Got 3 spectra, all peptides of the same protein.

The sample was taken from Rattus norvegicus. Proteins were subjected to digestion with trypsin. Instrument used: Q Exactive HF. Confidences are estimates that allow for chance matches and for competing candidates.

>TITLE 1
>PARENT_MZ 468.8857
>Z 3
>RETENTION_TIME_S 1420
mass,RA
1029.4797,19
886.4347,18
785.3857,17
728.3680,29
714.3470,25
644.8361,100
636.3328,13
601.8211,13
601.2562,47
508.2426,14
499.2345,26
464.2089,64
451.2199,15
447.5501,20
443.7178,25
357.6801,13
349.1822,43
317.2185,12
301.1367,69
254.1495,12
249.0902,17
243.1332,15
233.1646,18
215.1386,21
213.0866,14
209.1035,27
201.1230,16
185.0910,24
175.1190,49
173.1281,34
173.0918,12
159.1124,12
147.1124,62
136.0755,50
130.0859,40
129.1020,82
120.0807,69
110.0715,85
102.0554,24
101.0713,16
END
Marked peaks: 102.0554 = immonium E | 110.0715 = immonium H | 175.1190 = y1 | 213.0866 = b2-64 | 249.0902 = a2 | 301.1367 = y5^2+ | 349.1822 = y3 | 357.6801 = y6^2+ | 443.7178 = y8^2+ | 447.5501 = parent-64^3+ | 464.2089 = y4 | 499.2345 = y9-18^2+ | 508.2426 = y9^2+ | 714.3470 = y6 | 785.3857 = y7 | 886.4347 = y8
Shortlist:
1) M[Oxidation]ELETALHDSSR, probability 99%

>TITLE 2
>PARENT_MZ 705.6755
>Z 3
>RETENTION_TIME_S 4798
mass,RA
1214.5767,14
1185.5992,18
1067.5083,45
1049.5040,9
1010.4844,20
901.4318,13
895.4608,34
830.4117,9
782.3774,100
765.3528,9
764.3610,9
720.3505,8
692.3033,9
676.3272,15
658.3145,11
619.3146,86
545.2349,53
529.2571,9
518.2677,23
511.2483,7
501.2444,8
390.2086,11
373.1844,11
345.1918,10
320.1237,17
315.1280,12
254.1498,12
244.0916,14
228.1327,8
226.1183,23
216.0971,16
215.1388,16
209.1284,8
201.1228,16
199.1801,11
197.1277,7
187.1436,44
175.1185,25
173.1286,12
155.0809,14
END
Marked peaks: 155.0809 = int(PG) | 175.1185 = y1 | 187.1436 = a2 | 197.1277 = b2-18 | 215.1388 = b2 | 216.0971 = int(NT) | 226.1183 = int(PGA) | 244.0916 = int(QD) | 315.1280 = int(QDA) | 320.1237 = int(FGD) | 373.1844 = y3-17 | 390.2086 = y3 | 501.2444 = y4-17 | 511.2483 = b5-18 | 518.2677 = y4 | 529.2571 = b5 | 545.2349 = int(PGAFGD) | 619.3146 = y5 | 658.3145 = b6-18 | 676.3272 = b6 | 720.3505 = y13^2+ | 764.3610 = y6-18 | 765.3528 = y6-17 | 782.3774 = y6 | 895.4608 = y7 | 901.4318 = b9 | 1010.4844 = y8 | 1049.5040 = y9-18 | 1067.5083 = y9 | 1214.5767 = y10
Shortlist:
1) TLQDAFPGAFGDLYTQNTR, probability 99%

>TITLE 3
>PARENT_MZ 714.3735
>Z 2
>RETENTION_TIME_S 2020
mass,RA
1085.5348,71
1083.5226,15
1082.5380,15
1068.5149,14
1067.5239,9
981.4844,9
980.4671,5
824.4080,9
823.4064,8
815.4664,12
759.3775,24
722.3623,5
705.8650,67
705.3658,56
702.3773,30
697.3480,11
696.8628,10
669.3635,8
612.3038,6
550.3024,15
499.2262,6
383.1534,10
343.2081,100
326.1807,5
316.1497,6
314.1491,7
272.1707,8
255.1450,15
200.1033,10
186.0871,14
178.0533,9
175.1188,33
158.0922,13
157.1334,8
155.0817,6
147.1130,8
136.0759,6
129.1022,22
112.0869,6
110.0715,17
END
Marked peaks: 112.0869 = immonium R-17 | 158.0922 = y1-17 | 175.1188 = y1 | 200.1033 = b2 | 255.1450 = y2-17 | 272.1707 = y2 | 326.1807 = y3-17 | 343.2081 = y3 | 383.1534 = b4-17 | 550.3024 = y10^2+ | 669.3635 = b6 | 705.3658 = parent-18^2+ | 705.8650 = parent-17^2+ | 759.3775 = y7 | 1067.5239 = b10-18 | 1068.5149 = b10-17 | 1085.5348 = b10
Shortlist:
1) QAEALRPFGDAPR, probability 99%

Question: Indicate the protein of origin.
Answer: Glypican-1 (Gpc1, P35053).

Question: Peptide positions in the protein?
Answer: MELETALHDSSR (83-94), TLQDAFPGAFGDLYTQNTR (121-139), QAEALRPFGDAPR (195-207).

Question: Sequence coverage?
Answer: The protein has 558 residues and they cover 44 of them (8%).